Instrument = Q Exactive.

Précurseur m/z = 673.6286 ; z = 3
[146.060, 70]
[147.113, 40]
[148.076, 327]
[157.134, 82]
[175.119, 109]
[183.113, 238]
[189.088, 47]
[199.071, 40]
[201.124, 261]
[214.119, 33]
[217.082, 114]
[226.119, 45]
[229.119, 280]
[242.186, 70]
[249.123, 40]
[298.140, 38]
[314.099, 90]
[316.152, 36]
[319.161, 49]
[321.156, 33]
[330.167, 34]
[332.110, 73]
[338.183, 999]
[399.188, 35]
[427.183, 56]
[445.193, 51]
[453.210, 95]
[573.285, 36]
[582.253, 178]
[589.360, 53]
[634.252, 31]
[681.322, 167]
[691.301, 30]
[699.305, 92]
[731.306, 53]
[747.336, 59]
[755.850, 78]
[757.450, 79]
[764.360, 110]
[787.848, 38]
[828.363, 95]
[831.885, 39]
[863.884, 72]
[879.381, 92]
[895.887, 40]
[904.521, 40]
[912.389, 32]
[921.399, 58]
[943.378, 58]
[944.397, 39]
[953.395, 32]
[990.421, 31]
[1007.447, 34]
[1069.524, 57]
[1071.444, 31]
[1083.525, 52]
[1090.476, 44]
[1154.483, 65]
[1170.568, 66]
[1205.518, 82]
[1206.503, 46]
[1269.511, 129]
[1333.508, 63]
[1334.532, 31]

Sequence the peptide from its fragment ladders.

A neutral mass of 2017.864 Da follows from the precursor at m/z 673.6286 with charge 3+.

From the C-terminus, the y series, with water plus one proton (19.018) as its origin:
y1 175.119: +156.101 = R
y2 338.183: +163.064 = Y
y3 453.210: +115.027 = D
y4 582.253: +129.043 = E
y5 681.322: +99.069 = V
y6 828.363: +147.041 = M(+15.99)
y7 943.378: +115.015 = D
y8 1071.444: +128.066 = Q
y10 1333.508: +262.064 = possibly D + M(+15.99), or M + M
Difference between MH+ and the last y ion: 685.36 = a gap that this step does not resolve

b series read N-terminus first; origin at a proton (1.007):
b2 229.119: +228.112 = possibly D + L/I, or E + V, or M + P
b3 316.152: +87.033 = S
b4 445.193: +129.041 = E

From b 445.193, y 1333.508 and the neutral mass: 241.18 = possibly K + L/I

Result: <gap 228.112>SE<gap 241.18><gap 262.064>QDM(ox)VEDYR, incomplete where a mass is shown.

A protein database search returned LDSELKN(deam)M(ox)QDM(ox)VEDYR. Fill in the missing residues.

The gap of 228.112 is LD, calculated 228.111.
The gap of 241.18 is LK, calculated 241.179.
The gap of 262.064 is N(deam)M(ox), calculated 262.062.
The whole peptide comes to 2017.861 Da, against 2017.864 measured.

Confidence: 0.95
Labelled peaks: y1 = 175.119, y2 = 338.183, y3 = 453.210, y4 = 582.253, y5 = 681.322, y6 = 828.363, y7 = 943.378, y8 = 1071.444, y10 = 1333.508, y11(2+) = 731.306, y12(2+) = 787.848, y14(2+) = 895.887, y15(2+) = 953.395, b2 = 229.119, b3 = 316.152, b4 = 445.193, y2-NH3 = 321.156, y6-CH4SO = 764.360, y7-CH4SO = 879.381, y8-CH4SO = 1007.447, y9-CH4SO = 1154.483, y10-CH4SO = 1269.511, y11-CH4SO(2+) = 699.305, y12-CH4SO(2+) = 755.850, y14-CH4SO(2+) = 863.884, y15-CH4SO(2+) = 921.399, y15-H2O(2+) = 944.397, b3-H2O = 298.140, b4-H2O = 427.183, a2 = 201.124, internal-SE-CO = 189.088, internal-SE-H2O = 199.071, internal-SE = 217.082, internal-LK = 242.186, internal-DSE-H2O = 314.099, internal-SEL = 330.167, internal-DSE = 332.110, y10 iso1 = 1334.532